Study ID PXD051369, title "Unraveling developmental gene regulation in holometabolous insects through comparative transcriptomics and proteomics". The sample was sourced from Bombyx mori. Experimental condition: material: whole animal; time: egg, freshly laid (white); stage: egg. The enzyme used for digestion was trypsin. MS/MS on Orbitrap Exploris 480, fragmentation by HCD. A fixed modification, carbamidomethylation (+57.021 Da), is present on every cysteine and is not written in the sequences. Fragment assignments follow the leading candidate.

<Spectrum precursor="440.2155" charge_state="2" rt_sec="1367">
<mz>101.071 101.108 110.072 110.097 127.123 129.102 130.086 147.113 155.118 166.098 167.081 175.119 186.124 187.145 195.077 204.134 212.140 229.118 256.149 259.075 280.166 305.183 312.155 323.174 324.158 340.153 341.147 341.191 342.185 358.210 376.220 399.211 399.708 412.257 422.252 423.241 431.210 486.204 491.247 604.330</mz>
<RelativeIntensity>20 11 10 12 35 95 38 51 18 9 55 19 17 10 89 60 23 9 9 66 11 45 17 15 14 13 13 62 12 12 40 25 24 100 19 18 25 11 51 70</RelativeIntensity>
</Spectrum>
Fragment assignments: 147.113 y1 +K | 204.134 y2 +G | 305.183 y3 +T | 376.220 y4 +A | 491.247 y5 +D | 604.330 y6 +L | 129.102 y1-H2O | 130.086 y1-NH3 | 186.124 y2-H2O | 358.210 y4-H2O | 259.075 b2-NH3 | 486.204 b4-H2O | 101.071 a1 | 431.210 precursor-H2O^2 | 101.108 imm(K)
Best candidate: QM(ox)LDATGK [almost certain]
Formula: C35H62N10O14S; Theoretical neutral mass: 878.4168 Da; Precursor mass error: -0.4 ppm; Bond coverage: 6 of 7; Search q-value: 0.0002; Taxon: Bombyx mori; Residues whose order the peaks leave open: Q1-M2